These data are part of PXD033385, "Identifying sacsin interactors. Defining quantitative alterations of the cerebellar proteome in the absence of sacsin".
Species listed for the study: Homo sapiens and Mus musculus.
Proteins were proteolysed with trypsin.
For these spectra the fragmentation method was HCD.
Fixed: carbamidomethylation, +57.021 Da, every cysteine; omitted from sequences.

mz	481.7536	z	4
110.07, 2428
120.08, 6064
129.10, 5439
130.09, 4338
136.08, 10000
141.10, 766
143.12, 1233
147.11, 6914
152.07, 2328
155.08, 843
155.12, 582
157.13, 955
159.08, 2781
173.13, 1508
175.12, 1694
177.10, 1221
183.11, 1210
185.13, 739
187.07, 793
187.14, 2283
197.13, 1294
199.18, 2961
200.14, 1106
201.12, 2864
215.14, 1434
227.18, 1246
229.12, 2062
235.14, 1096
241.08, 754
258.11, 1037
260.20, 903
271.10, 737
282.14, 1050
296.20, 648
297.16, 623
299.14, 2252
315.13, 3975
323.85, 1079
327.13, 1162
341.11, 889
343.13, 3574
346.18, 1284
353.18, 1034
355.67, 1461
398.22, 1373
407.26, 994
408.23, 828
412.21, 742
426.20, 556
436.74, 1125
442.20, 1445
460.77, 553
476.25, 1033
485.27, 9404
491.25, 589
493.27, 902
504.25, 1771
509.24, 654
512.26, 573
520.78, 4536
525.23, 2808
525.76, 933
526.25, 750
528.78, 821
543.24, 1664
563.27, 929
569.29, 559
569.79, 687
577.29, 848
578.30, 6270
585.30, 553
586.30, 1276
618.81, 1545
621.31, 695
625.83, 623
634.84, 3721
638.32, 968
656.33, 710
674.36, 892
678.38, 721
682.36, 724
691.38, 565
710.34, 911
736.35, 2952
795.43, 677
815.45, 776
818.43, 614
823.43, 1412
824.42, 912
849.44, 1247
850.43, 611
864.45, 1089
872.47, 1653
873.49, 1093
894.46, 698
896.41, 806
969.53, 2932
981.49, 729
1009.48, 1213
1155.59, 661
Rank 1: none found
Precursor neutral mass: 1922.985 Da